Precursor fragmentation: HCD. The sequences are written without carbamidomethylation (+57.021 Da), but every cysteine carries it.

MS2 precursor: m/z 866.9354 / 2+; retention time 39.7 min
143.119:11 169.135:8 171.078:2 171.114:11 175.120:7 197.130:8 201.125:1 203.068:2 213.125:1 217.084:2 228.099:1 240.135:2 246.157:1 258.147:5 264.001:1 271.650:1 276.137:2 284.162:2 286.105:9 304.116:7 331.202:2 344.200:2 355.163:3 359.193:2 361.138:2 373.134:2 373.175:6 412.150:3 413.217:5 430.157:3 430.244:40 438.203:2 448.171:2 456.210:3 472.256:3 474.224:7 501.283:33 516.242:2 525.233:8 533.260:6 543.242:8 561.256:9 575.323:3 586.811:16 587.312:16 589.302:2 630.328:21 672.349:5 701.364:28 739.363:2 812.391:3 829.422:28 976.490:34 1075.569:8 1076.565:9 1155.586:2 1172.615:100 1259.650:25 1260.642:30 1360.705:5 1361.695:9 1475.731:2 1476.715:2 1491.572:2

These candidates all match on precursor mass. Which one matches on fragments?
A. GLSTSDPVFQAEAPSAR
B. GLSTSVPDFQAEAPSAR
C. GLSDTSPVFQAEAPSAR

Result: C, GLSDTSPVFQAEAPSAR. Matching b and y ions: 16 for A, 12 for B and 19 for C.

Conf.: very strong
Peaks accounted for:
y11	1172.615
y4	430.244
y9	976.490
y5	501.283
y8	829.422
y7	701.364
y12	1259.650
y6	630.328
y11^2 13C	587.312
y11^2	586.811
a2	143.119
b2	171.114
b6	561.256
y10 13C	1076.565
internal SDT-18	286.105
b6-18	543.242
y10	1075.569
internal PV-28	169.135
internal PV	197.130
internal SDT	304.116
b5	474.224
y1	175.120
a6	533.260
b4	373.175
y4-17	413.217
y13	1360.705
b3	258.147
b4-18	355.163
b5-18	456.210
y8-17	812.391
internal PVFQ	472.256
internal SD	203.068
internal DT	217.084
b8-18	739.363
internal PVF	344.200
y11-17	1155.586
y14	1475.731
internal SPV	284.162
internal FQ	276.137
b3-18	240.135
internal LS	201.125
y2	246.157